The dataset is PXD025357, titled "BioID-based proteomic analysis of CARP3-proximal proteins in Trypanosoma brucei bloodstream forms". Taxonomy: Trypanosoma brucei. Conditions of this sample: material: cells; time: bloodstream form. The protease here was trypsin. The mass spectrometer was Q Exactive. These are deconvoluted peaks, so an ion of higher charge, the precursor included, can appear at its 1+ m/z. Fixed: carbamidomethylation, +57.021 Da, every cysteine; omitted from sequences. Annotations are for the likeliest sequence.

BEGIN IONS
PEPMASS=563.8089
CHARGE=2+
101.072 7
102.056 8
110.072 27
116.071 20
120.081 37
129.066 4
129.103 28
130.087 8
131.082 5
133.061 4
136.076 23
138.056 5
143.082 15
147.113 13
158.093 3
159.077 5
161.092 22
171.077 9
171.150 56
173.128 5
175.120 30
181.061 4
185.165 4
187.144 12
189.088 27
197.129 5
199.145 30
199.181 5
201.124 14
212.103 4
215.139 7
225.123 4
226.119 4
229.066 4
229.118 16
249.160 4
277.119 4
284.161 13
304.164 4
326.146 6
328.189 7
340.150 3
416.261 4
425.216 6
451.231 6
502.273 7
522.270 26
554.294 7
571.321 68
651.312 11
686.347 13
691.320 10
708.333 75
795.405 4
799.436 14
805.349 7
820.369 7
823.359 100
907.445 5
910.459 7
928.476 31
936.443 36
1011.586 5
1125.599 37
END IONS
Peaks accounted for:
| m/z | ion |
|---|---|
| 147.113 | y1 +K |
| 571.321 | y5 |
| 686.347 | y6 +D |
| 799.436 | y7 +L |
| 928.476 | y8 +E |
| 199.145 | b2 +VV |
| 328.189 | b3 +E |
| 129.103 | y1-H2O |
| 130.087 | y1-NH3 |
| 554.294 | y5-NH3 |
| 910.459 | y8-H2O |
| 171.150 | a2 |
| 326.146 | PNN internal |
| 425.216 | PNNV internal |
| 102.056 | immonium E |
Putative peptide: VVELDPNNVK - 0.99
Calculated mass: 1125.6030 Da; Bond coverage: 5 of 9; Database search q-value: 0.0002; Residues the ladder does not order: P6-V9